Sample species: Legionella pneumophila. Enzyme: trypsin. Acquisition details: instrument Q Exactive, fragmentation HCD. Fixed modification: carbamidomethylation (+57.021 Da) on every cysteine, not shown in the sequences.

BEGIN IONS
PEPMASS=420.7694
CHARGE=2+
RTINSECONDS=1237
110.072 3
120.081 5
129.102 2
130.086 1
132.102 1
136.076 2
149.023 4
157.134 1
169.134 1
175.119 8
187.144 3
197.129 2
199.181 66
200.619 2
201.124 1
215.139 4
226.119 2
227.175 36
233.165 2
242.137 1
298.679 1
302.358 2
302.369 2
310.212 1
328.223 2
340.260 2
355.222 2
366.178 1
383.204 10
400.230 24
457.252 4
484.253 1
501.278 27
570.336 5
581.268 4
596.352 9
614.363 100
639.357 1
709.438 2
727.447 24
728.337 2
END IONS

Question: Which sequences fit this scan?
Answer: ILLTPQR
Posterior probability: 99%

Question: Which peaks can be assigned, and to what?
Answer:
175.119: y1
187.144: LT-CO internal
197.129: LT-H2O internal
199.181: a2
215.139: LT internal
226.119: PQ internal
227.175: b2
242.137: y4-H2O++
298.679: y5-H2O++
310.212: LLT-H2O internal
328.223: LLT internal
340.260: b3
355.222: y6-H2O++
383.204: y3-NH3
400.230: y3
484.253: y4-NH3
501.278: y4
596.352: y5-H2O
614.363: y5
709.438: y6-H2O
727.447: y6

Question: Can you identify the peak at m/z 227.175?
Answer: Peak at m/z 227.175, assigned b2: the first 2 residues (IL), charge 1+.

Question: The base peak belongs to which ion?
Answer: The ion y5 gives the peak at m/z 614.363; it corresponds to the last 5 residues (LTPQR), charge 1+.

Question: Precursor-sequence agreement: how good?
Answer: The mass error is +1.6 ppm, as the calculated m/z is 420.7687.

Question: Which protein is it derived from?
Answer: Alpha-2-macroglobulin (NCTC12000_01797, A0A378K9B0), residues 840 to 846; number of other genes with the same peptide: 6.